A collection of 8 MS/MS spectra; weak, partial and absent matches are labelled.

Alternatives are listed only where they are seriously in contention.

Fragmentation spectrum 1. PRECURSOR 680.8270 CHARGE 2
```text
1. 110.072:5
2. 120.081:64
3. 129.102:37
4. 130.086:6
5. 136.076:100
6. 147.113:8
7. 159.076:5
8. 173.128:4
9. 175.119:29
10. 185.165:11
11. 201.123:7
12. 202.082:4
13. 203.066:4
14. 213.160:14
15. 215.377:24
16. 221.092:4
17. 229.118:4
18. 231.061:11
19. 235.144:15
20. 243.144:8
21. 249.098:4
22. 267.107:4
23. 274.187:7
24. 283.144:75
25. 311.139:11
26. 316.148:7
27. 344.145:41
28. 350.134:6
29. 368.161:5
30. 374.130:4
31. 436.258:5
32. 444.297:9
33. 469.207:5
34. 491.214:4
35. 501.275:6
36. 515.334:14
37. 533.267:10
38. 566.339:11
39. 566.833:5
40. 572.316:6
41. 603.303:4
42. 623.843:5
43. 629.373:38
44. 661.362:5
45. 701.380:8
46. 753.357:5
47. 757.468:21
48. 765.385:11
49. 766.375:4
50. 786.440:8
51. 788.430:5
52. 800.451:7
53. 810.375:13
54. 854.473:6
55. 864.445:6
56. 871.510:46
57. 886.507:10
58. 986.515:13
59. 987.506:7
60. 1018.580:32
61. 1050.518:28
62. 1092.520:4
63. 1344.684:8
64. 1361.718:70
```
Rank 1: FYGEVTQQ[Deamidated]M[Oxidation]LK, probability 0.30; or FYGEVTQ[Deamidated]QM[Oxidation]LK, probability 0.25; or something unlisted, probability 0.45
Positional isomers that this scan does not fully resolve.
What each peak is under the best match:
```text
1. 110.072:5 unassigned
2. 120.081:64 F immonium
3. 129.102:37 y1-H2O
4. 130.086:6 y1-NH3
5. 136.076:100 Y immonium
6. 147.113:8 y1
7. 159.076:5 unassigned
8. 173.128:4 unassigned
9. 175.119:29 unassigned
10. 185.165:11 unassigned
11. 201.123:7 unassigned
12. 202.082:4 unassigned
13. 203.066:4 unassigned
14. 213.160:14 unassigned
15. 215.377:24 unassigned
16. 221.092:4 unassigned
17. 229.118:4 unassigned
18. 231.061:11 unassigned
19. 235.144:15 unassigned
20. 243.144:8 unassigned
21. 249.098:4 unassigned
22. 267.107:4 unassigned
23. 274.187:7 unassigned
24. 283.144:75 a2
25. 311.139:11 b2
26. 316.148:7 unassigned
27. 344.145:41 unassigned
28. 350.134:6 int YGE
29. 368.161:5 b3
30. 374.130:4 unassigned
31. 436.258:5 unassigned
32. 444.297:9 unassigned
33. 469.207:5 unassigned
34. 491.214:4 unassigned
35. 501.275:6 unassigned
36. 515.334:14 unassigned
37. 533.267:10 unassigned
38. 566.339:11 unassigned
39. 566.833:5 unassigned
40. 572.316:6 unassigned
41. 603.303:4 unassigned
42. 623.843:5 unassigned
43. 629.373:38 unassigned
44. 661.362:5 unassigned
45. 701.380:8 y6-CH4SO
46. 753.357:5 unassigned
47. 757.468:21 unassigned
48. 765.385:11 y6
49. 766.375:4 unassigned
50. 786.440:8 unassigned
51. 788.430:5 unassigned
52. 800.451:7 y7-CH4SO
53. 810.375:13 unassigned
54. 854.473:6 unassigned
55. 864.445:6 y7
56. 871.510:46 unassigned
57. 886.507:10 unassigned
58. 986.515:13 y9-CH4SO
59. 987.506:7 unassigned
60. 1018.580:32 unassigned
61. 1050.518:28 y9
62. 1092.520:4 unassigned
63. 1344.684:8 unassigned
64. 1361.718:70 unassigned
```

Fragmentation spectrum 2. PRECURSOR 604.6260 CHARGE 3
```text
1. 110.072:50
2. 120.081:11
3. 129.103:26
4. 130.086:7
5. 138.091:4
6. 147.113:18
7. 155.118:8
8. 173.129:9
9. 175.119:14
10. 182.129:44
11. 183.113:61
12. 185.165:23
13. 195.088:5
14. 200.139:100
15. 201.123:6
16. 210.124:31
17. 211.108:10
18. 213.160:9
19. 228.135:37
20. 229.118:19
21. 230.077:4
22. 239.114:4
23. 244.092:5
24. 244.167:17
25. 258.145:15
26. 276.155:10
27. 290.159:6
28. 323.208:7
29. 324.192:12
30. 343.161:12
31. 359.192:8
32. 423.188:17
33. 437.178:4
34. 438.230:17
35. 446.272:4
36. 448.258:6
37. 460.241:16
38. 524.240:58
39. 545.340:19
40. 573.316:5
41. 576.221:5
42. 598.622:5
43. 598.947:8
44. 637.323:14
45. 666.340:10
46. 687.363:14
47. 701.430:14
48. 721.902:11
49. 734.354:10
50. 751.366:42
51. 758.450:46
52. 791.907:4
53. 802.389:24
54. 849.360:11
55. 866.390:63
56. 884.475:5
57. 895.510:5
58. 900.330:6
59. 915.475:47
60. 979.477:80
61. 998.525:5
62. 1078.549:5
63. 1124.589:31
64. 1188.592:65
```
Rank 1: QDTHGQFCHGGVVLASR, probability 0.99
Molecular formula: C76H118N26O24S
Calculated mass: 1810.8533 Da
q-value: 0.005
Protein: Vacuolar ATP synthase subunit E (LOC100841638, A0A0Q3GCU2)
Protein positions: 179-195
Protein's organism: Brachypodium distachyon
What each peak is:
```text
1. 110.072:50 H immonium
2. 120.081:11 F immonium
3. 129.103:26 unassigned
4. 130.086:7 unassigned
5. 138.091:4 unassigned
6. 147.113:18 unassigned
7. 155.118:8 unassigned
8. 173.129:9 unassigned
9. 175.119:14 y1
10. 182.129:44 unassigned
11. 183.113:61 unassigned
12. 185.165:23 unassigned
13. 195.088:5 unassigned
14. 200.139:100 unassigned
15. 201.123:6 unassigned
16. 210.124:31 unassigned
17. 211.108:10 unassigned
18. 213.160:9 unassigned
19. 228.135:37 unassigned
20. 229.118:19 unassigned
21. 230.077:4 unassigned
22. 239.114:4 unassigned
23. 244.092:5 b2
24. 244.167:17 unassigned
25. 258.145:15 unassigned
26. 276.155:10 unassigned
27. 290.159:6 unassigned
28. 323.208:7 unassigned
29. 324.192:12 unassigned
30. 343.161:12 unassigned
31. 359.192:8 unassigned
32. 423.188:17 unassigned
33. 437.178:4 unassigned
34. 438.230:17 unassigned
35. 446.272:4 y4
36. 448.258:6 y9++
37. 460.241:16 unassigned
38. 524.240:58 unassigned
39. 545.340:19 y5
40. 573.316:5 unassigned
41. 576.221:5 b11-NH3++
42. 598.622:5 parent-H2O+++
43. 598.947:8 parent-NH3+++
44. 637.323:14 y12++
45. 666.340:10 unassigned
46. 687.363:14 unassigned
47. 701.430:14 y7
48. 721.902:11 unassigned
49. 734.354:10 unassigned
50. 751.366:42 unassigned
51. 758.450:46 y8
52. 791.907:4 unassigned
53. 802.389:24 unassigned
54. 849.360:11 unassigned
55. 866.390:63 unassigned
56. 884.475:5 unassigned
57. 895.510:5 y9
58. 900.330:6 b8-NH3
59. 915.475:47 unassigned
60. 979.477:80 unassigned
61. 998.525:5 y10
62. 1078.549:5 unassigned
63. 1124.589:31 unassigned
64. 1188.592:65 unassigned
```

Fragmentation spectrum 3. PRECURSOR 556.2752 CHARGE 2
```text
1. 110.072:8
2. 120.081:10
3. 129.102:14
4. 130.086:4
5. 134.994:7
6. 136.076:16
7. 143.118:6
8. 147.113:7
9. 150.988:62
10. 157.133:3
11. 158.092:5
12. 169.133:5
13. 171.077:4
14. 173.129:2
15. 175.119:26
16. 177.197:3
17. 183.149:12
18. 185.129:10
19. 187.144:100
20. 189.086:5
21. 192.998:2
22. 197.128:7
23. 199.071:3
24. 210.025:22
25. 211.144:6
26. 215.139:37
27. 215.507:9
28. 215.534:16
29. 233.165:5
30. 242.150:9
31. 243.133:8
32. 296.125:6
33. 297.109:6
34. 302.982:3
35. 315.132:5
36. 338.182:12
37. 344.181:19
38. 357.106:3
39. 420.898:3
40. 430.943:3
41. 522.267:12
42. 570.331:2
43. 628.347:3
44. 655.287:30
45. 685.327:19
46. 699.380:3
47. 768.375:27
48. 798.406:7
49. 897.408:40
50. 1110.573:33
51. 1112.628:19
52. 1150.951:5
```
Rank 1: TLEIGMEYR, probability 0.99
Molecular formula: C48H78N12O16S
Calculated mass: 1110.5379 Da
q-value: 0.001
What each peak is:
```text
1. 110.072:8 unassigned
2. 120.081:10 unassigned
3. 129.102:14 unassigned
4. 130.086:4 unassigned
5. 134.994:7 unassigned
6. 136.076:16 Y immonium
7. 143.118:6 unassigned
8. 147.113:7 unassigned
9. 150.988:62 unassigned
10. 157.133:3 unassigned
11. 158.092:5 y1-NH3
12. 169.133:5 unassigned
13. 171.077:4 unassigned
14. 173.129:2 unassigned
15. 175.119:26 y1
16. 177.197:3 unassigned
17. 183.149:12 unassigned
18. 185.129:10 unassigned
19. 187.144:100 a2
20. 189.086:5 unassigned
21. 192.998:2 unassigned
22. 197.128:7 b2-H2O
23. 199.071:3 unassigned
24. 210.025:22 unassigned
25. 211.144:6 unassigned
26. 215.139:37 b2
27. 215.507:9 unassigned
28. 215.534:16 unassigned
29. 233.165:5 unassigned
30. 242.150:9 unassigned
31. 243.133:8 int LE
32. 296.125:6 unassigned
33. 297.109:6 unassigned
34. 302.982:3 unassigned
35. 315.132:5 unassigned
36. 338.182:12 y2
37. 344.181:19 b3
38. 357.106:3 unassigned
39. 420.898:3 unassigned
40. 430.943:3 unassigned
41. 522.267:12 unassigned
42. 570.331:2 unassigned
43. 628.347:3 unassigned
44. 655.287:30 y5
45. 685.327:19 unassigned
46. 699.380:3 unassigned
47. 768.375:27 y6
48. 798.406:7 unassigned
49. 897.408:40 y7
50. 1110.573:33 unassigned
51. 1112.628:19 unassigned
52. 1150.951:5 unassigned
```

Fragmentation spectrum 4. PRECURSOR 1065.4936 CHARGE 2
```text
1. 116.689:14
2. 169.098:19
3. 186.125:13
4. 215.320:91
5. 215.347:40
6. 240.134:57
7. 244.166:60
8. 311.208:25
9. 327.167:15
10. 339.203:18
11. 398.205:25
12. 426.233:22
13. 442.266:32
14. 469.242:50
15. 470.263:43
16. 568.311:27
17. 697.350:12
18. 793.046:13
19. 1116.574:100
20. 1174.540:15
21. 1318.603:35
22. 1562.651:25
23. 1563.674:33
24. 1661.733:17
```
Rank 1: unknown

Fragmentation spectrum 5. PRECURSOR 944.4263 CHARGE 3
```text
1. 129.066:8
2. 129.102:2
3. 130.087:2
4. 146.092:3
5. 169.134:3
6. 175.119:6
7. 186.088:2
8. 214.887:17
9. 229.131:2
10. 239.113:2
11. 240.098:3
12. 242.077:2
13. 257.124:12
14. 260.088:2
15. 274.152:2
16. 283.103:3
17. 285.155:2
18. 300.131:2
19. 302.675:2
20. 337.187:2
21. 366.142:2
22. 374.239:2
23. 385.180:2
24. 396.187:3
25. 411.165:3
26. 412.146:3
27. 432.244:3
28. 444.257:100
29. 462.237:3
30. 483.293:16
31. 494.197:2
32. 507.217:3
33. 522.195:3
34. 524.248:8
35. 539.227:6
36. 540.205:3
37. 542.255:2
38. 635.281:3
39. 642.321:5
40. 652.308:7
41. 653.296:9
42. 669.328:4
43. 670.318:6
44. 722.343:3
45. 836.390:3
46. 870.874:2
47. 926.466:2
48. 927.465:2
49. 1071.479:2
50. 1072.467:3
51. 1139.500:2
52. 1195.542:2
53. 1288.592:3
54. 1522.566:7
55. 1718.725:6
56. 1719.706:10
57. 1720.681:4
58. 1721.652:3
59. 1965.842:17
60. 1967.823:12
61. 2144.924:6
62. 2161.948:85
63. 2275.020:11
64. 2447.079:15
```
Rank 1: GAQQGN[Deamidated]LPVPEGC[Carbamidomethyl]TDRNAENYDPTAR, probability 0.85; or something unlisted, probability 0.15
Molecular formula: C115H179N37O45S
Calculated mass: 2830.2576 Da
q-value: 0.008
Protein: Ribulose bisphosphate carboxylase/oxygenase activase, chloroplastic (LOC100836073, I1IJ15)
Protein positions: 430-455
Protein's organism: Brachypodium distachyon
What each peak is:
```text
1. 129.066:8 b2
2. 129.102:2 unassigned
3. 130.087:2 unassigned
4. 146.092:3 unassigned
5. 169.134:3 unassigned
6. 175.119:6 y1
7. 186.088:2 int QG
8. 214.887:17 unassigned
9. 229.131:2 a3
10. 239.113:2 b3-H2O
11. 240.098:3 b3-NH3
12. 242.077:2 unassigned
13. 257.124:12 b3
14. 260.088:2 unassigned
15. 274.152:2 unassigned
16. 283.103:3 unassigned
17. 285.155:2 unassigned
18. 300.131:2 unassigned
19. 302.675:2 unassigned
20. 337.187:2 unassigned
21. 366.142:2 unassigned
22. 374.239:2 unassigned
23. 385.180:2 b4
24. 396.187:3 unassigned
25. 411.165:3 unassigned
26. 412.146:3 unassigned
27. 432.244:3 unassigned
28. 444.257:100 y4
29. 462.237:3 unassigned
30. 483.293:16 unassigned
31. 494.197:2 unassigned
32. 507.217:3 unassigned
33. 522.195:3 unassigned
34. 524.248:8 unassigned
35. 539.227:6 b6-H2O
36. 540.205:3 b6-NH3
37. 542.255:2 y5-NH3
38. 635.281:3 unassigned
39. 642.321:5 a7
40. 652.308:7 b7-H2O
41. 653.296:9 b7-NH3
42. 669.328:4 unassigned
43. 670.318:6 b7
44. 722.343:3 y6
45. 836.390:3 y7
46. 870.874:2 unassigned
47. 926.466:2 unassigned
48. 927.465:2 unassigned
49. 1071.479:2 unassigned
50. 1072.467:3 y19-H2O++
51. 1139.500:2 unassigned
52. 1195.542:2 y21++
53. 1288.592:3 y11-H2O
54. 1522.566:7 unassigned
55. 1718.725:6 unassigned
56. 1719.706:10 unassigned
57. 1720.681:4 unassigned
58. 1721.652:3 unassigned
59. 1965.842:17 y17
60. 1967.823:12 unassigned
61. 2144.924:6 y19-NH3
62. 2161.948:85 y19
63. 2275.020:11 y20
64. 2447.079:15 y22
```

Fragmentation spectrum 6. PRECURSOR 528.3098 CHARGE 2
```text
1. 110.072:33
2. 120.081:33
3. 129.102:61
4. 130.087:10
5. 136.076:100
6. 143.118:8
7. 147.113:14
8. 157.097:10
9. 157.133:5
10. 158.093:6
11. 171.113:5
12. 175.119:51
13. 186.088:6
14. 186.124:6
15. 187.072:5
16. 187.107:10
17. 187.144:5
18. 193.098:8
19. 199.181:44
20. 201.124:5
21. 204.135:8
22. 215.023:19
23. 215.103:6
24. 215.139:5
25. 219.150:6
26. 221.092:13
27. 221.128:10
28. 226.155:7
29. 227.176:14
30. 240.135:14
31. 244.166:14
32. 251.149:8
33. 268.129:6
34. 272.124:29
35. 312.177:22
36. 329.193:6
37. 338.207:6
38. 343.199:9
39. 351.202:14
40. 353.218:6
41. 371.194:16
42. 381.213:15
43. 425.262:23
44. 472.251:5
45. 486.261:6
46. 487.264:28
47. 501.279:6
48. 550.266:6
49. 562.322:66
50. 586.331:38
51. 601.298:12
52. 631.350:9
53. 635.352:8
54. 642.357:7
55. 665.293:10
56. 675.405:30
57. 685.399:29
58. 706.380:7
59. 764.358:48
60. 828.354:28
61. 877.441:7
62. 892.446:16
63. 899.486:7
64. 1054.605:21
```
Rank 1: LTPLS[Dehydrated]HHLR, probability 0.80; or LTPS[Dehydrated]LHHLR, probability 0.10
Two adjacent residues could be the other way round.
What each peak is under the best match:
```text
1. 110.072:33 H immonium
2. 120.081:33 unassigned
3. 129.102:61 unassigned
4. 130.087:10 unassigned
5. 136.076:100 unassigned
6. 143.118:8 unassigned
7. 147.113:14 unassigned
8. 157.097:10 unassigned
9. 157.133:5 unassigned
10. 158.093:6 y1-NH3
11. 171.113:5 unassigned
12. 175.119:51 y1
13. 186.088:6 unassigned
14. 186.124:6 unassigned
15. 187.072:5 unassigned
16. 187.107:10 unassigned
17. 187.144:5 a2
18. 193.098:8 unassigned
19. 199.181:44 unassigned
20. 201.124:5 unassigned
21. 204.135:8 unassigned
22. 215.023:19 unassigned
23. 215.103:6 unassigned
24. 215.139:5 b2
25. 219.150:6 unassigned
26. 221.092:13 unassigned
27. 221.128:10 unassigned
28. 226.155:7 unassigned
29. 227.176:14 unassigned
30. 240.135:14 unassigned
31. 244.166:14 unassigned
32. 251.149:8 unassigned
33. 268.129:6 unassigned
34. 272.124:29 unassigned
35. 312.177:22 unassigned
36. 329.193:6 unassigned
37. 338.207:6 unassigned
38. 343.199:9 unassigned
39. 351.202:14 unassigned
40. 353.218:6 unassigned
41. 371.194:16 unassigned
42. 381.213:15 unassigned
43. 425.262:23 y3
44. 472.251:5 unassigned
45. 486.261:6 unassigned
46. 487.264:28 unassigned
47. 501.279:6 unassigned
48. 550.266:6 unassigned
49. 562.322:66 y4
50. 586.331:38 unassigned
51. 601.298:12 unassigned
52. 631.350:9 b6
53. 635.352:8 unassigned
54. 642.357:7 unassigned
55. 665.293:10 unassigned
56. 675.405:30 unassigned
57. 685.399:29 unassigned
58. 706.380:7 unassigned
59. 764.358:48 unassigned
60. 828.354:28 unassigned
61. 877.441:7 unassigned
62. 892.446:16 unassigned
63. 899.486:7 unassigned
64. 1054.605:21 unassigned
```

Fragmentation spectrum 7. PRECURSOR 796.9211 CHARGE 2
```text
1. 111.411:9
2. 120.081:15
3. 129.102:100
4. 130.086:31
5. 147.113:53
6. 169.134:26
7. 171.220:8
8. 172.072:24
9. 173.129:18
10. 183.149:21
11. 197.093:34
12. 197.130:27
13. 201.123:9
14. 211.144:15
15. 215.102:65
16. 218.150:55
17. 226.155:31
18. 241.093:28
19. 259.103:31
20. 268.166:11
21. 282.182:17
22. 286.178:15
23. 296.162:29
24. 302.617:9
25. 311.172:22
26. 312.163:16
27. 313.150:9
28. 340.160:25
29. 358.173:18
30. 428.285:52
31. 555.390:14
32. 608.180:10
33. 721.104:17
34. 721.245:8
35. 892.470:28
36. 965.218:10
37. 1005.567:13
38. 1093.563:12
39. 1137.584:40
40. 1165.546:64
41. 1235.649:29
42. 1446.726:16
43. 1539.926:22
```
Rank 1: GNSVVMIEALEPIAK with a sodium ion in place of a proton (+21.982 Da); the site is not settled, probability 0.90
What each peak is:
```text
1. 111.411:9 unassigned
2. 120.081:15 unassigned
3. 129.102:100 y1-H2O
4. 130.086:31 y1-NH3
5. 147.113:53 y1
6. 169.134:26 unassigned
7. 171.220:8 unassigned
8. 172.072:24 b2
9. 173.129:18 unassigned
10. 183.149:21 int PI-CO
11. 197.093:34 unassigned
12. 197.130:27 unassigned
13. 201.123:9 y2-NH3
14. 211.144:15 int PI
15. 215.102:65 unassigned
16. 218.150:55 y2
17. 226.155:31 unassigned
18. 241.093:28 b3-H2O
19. 259.103:31 b3
20. 268.166:11 int SVV-H2O
21. 282.182:17 int PIA
22. 286.178:15 int SVV
23. 296.162:29 unassigned
24. 302.617:9 unassigned
25. 311.172:22 unassigned
26. 312.163:16 unassigned
27. 313.150:9 unassigned
28. 340.160:25 b4-H2O
29. 358.173:18 b4
30. 428.285:52 y4
31. 555.390:14 unassigned
32. 608.180:10 unassigned
33. 721.104:17 unassigned
34. 721.245:8 unassigned
35. 892.470:28 y8
36. 965.218:10 unassigned
37. 1005.567:13 y9
38. 1093.563:12 unassigned
39. 1137.584:40 unassigned
40. 1165.546:64 b11
41. 1235.649:29 y11
42. 1446.726:16 b14
43. 1539.926:22 unassigned
```

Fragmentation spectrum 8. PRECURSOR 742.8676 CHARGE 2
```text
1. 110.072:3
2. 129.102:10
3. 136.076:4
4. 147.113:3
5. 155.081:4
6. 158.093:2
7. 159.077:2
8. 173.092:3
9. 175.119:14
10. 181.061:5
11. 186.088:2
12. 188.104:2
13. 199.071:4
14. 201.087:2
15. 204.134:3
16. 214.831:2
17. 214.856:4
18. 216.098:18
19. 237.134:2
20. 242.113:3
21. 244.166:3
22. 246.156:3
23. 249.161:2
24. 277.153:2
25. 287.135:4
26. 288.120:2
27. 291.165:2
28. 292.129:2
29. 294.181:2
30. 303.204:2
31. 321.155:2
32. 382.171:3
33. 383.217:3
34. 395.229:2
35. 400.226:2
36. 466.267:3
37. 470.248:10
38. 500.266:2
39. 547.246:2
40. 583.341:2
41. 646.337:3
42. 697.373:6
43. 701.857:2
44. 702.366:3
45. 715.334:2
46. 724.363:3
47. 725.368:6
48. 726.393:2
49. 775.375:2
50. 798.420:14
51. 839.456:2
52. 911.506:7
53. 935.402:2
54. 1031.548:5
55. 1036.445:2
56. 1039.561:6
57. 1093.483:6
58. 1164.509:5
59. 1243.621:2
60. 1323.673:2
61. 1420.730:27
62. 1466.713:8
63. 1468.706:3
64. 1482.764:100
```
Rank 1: PGSGM[Oxidation]QLTNISHAR, probability 0.99
Molecular formula: C60H101N21O21S
Calculated mass: 1483.7202 Da
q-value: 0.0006
Protein: NAD-dependent epimerase/dehydratase domain-containing protein (LOC100829026, I1H2M6)
Protein positions: 249-262
Protein's organism: Brachypodium distachyon
What each peak is:
```text
1. 110.072:3 H immonium
2. 129.102:10 unassigned
3. 136.076:4 unassigned
4. 147.113:3 unassigned
5. 155.081:4 b2
6. 158.093:2 y1-NH3
7. 159.077:2 unassigned
8. 173.092:3 unassigned
9. 175.119:14 y1
10. 181.061:5 unassigned
11. 186.088:2 unassigned
12. 188.104:2 unassigned
13. 199.071:4 unassigned
14. 201.087:2 unassigned
15. 204.134:3 unassigned
16. 214.831:2 unassigned
17. 214.856:4 unassigned
18. 216.098:18 unassigned
19. 237.134:2 unassigned
20. 242.113:3 b3
21. 244.166:3 unassigned
22. 246.156:3 y2
23. 249.161:2 unassigned
24. 277.153:2 unassigned
25. 287.135:4 unassigned
26. 288.120:2 unassigned
27. 291.165:2 unassigned
28. 292.129:2 unassigned
29. 294.181:2 unassigned
30. 303.204:2 unassigned
31. 321.155:2 unassigned
32. 382.171:3 b5-CH4SO
33. 383.217:3 y3
34. 395.229:2 unassigned
35. 400.226:2 unassigned
36. 466.267:3 unassigned
37. 470.248:10 y4
38. 500.266:2 unassigned
39. 547.246:2 unassigned
40. 583.341:2 unassigned
41. 646.337:3 unassigned
42. 697.373:6 y6
43. 701.857:2 unassigned
44. 702.366:3 unassigned
45. 715.334:2 unassigned
46. 724.363:3 b8-CH4SO
47. 725.368:6 unassigned
48. 726.393:2 unassigned
49. 775.375:2 unassigned
50. 798.420:14 y7
51. 839.456:2 unassigned
52. 911.506:7 y8
53. 935.402:2 unassigned
54. 1031.548:5 unassigned
55. 1036.445:2 unassigned
56. 1039.561:6 y9
57. 1093.483:6 unassigned
58. 1164.509:5 unassigned
59. 1243.621:2 y11
60. 1323.673:2 y13-CH4SO
61. 1420.730:27 unassigned
62. 1466.713:8 unassigned
63. 1468.706:3 unassigned
64. 1482.764:100 unassigned
```

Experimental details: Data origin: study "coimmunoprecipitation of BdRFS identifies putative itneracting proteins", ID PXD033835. Taxonomy: Brachypodium distachyon. Digestion was done with trypsin. Analysis was carried out on Q Exactive HF. Peaks come from MaxQuant's processed lists, in which most multiply charged fragments are given as 1+.